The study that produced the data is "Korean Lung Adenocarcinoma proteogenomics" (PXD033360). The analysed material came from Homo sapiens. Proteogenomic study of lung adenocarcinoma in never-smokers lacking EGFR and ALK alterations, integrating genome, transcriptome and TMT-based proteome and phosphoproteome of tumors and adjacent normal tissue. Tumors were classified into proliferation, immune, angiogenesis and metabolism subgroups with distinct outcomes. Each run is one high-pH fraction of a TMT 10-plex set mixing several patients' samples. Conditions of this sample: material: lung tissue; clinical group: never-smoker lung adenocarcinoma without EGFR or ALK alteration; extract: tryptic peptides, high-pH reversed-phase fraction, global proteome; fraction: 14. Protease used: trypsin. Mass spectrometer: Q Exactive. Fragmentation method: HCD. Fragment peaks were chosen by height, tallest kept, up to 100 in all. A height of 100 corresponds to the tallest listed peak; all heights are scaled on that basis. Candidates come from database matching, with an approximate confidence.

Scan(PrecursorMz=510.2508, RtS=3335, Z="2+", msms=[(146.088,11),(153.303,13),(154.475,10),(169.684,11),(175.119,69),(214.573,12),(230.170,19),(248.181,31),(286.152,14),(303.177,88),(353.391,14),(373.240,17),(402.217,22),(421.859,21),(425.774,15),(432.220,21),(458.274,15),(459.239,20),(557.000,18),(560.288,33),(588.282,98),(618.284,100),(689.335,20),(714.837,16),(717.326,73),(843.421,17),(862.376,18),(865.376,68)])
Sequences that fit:
  [TMT6plex]-GDGEEQR: firm
Molecular formula: C37[13C]4H67N12[15N]O17; Theoretical neutral mass: 1018.4882 Da; Precursor error: -1.2 ppm; Intensity explained: 63%; From protein: Grainyhead-like protein 2 homolog (GRHL2, Q6ISB3)
What each peak is: 175.119 is y1, 230.170 is whole tag, 286.152 is y2-NH3, 303.177 is y2, 402.217 is b2, 432.220 is y3, 459.239 is b3, 560.288 is a4, 588.282 is b4, 618.284 is y5, 717.326 is b5